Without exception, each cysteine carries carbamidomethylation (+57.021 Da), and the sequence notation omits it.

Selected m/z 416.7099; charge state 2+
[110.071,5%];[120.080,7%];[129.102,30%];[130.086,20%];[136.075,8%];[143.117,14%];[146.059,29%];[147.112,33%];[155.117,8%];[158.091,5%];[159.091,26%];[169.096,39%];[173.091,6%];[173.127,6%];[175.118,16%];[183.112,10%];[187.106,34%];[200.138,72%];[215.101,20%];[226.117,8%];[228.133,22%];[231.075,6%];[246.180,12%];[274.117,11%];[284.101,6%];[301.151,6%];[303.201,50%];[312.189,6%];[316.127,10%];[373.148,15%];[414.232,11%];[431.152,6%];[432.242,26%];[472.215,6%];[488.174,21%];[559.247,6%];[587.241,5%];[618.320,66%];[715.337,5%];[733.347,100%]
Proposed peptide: VDWEGVK [0.90]
Modified residues: none | Precursor mass error: -8.9 ppm | Matched intensity: 64% | Bonds covered: 6 of 6 | Neutral mass: 831.405 Da | Stretches of unproven order: none
Peak assignments: {"129.102": "y1-18", "130.086": "y1-17", "147.112": "y1", "159.091": "immonium W", "187.106": "a2", "215.101": "b2", "246.180": "y2", "301.151": "y5-17^2", "303.201": "y3", "316.127": "internal WE", "373.148": "internal WEG", "414.232": "y4-18", "431.152": "internal DWE", "432.242": "y4", "472.215": "internal WEGV", "488.174": "internal DWEG", "559.247": "a5", "587.241": "b5", "618.320": "y5", "715.337": "y6-18", "733.347": "y6"}

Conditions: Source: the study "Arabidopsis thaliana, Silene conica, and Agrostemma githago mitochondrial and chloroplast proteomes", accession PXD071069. The sample: organism: Arabidopsis thaliana; strain: Col-0; material: purified chloroplasts from rosette leaves; time: about 9 weeks after sowing; medium: potting mix, short day (10 h light); extract: PreOmics iST lysis, S-trap tryptic digest. Protease for the digest: trypsin. Spectra were recorded on Q Exactive HF using HCD fragmentation.